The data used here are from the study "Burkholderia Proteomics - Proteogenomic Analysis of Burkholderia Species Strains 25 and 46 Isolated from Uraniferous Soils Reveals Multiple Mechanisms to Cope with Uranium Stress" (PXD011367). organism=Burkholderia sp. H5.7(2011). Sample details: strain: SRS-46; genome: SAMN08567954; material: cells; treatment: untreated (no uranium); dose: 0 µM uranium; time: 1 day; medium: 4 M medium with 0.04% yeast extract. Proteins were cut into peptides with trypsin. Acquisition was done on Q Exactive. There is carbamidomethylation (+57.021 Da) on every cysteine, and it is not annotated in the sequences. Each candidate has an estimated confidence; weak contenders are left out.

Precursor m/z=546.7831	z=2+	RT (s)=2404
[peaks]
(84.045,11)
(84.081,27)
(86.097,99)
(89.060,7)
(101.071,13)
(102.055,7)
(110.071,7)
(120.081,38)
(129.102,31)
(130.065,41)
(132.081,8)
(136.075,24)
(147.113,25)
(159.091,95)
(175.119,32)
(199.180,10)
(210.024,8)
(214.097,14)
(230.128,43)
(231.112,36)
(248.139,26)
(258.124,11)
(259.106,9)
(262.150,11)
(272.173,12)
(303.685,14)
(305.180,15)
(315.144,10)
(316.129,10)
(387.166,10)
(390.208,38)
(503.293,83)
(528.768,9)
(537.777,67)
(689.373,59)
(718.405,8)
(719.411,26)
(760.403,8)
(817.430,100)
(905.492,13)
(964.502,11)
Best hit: QFGAWLQSR
Est. probability: 99%
Modifications: none
Matched intensity: 66%
Neutral mass: 1091.552 Da
Stretches of unproven order: none
Annotated peaks:
m/z 175.119: y_1
m/z 262.150: y_2
m/z 390.208: y_3
m/z 503.293: y_4
m/z 689.373: y_5
m/z 760.403: y_6
m/z 817.430: y_7
m/z 964.502: y_8
m/z 258.124: b_2-H2O
m/z 259.106: b_2-NH3
m/z 315.144: b_3-H2O
m/z 316.129: b_3-NH3
m/z 387.166: b_4-NH3
m/z 101.071: a_1
m/z 248.139: a_2
m/z 537.777: precursor-H2O++
m/z 84.045: imm(Q-NH3)
m/z 86.097: imm(L/I)
m/z 120.081: imm(F)
m/z 159.091: imm(W)